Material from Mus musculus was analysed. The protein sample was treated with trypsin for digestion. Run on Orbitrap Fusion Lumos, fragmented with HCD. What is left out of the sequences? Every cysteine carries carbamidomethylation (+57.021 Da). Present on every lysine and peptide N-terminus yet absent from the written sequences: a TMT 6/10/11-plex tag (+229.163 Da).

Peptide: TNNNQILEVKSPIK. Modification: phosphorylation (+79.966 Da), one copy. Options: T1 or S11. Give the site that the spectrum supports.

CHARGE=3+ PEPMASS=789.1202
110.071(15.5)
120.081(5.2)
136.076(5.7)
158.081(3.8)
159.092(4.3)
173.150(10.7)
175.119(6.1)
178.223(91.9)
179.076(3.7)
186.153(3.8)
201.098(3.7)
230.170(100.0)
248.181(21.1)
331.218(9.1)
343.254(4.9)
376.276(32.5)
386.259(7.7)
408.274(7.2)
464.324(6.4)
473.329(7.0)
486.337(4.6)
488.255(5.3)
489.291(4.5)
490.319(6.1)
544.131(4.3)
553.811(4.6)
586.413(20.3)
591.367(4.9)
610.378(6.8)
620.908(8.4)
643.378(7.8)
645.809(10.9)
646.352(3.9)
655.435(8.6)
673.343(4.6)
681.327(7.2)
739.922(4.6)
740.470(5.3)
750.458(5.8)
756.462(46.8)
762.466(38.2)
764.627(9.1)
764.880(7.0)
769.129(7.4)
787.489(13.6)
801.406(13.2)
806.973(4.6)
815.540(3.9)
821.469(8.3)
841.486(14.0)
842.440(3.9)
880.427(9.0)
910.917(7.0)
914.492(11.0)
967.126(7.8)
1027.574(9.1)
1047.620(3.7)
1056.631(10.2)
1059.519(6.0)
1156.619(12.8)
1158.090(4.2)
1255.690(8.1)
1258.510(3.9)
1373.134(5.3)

Supporting ion data: b5 at 801.406, b6 at 914.492 and b8 at 1156.619. Fit: S11, not T1. The site is S11, and the peptide is written TNNNQILEVKS[Phospho]PIK.

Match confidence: 99%
Assignments: whole tag = 230.170; parent-H3PO4(3+) = 756.462; y1 = 376.276; y3 = 586.413; b11-H3PO4(2+) = 841.486; b5 = 801.406; b8 = 1156.619; b6 = 914.492; b7 = 1027.574; b1 = 331.218; y4-H3PO4 = 655.435; y7-H3PO4(2+) = 620.908; b9 = 1255.690; b10(2+) = 806.973; b4 = 673.343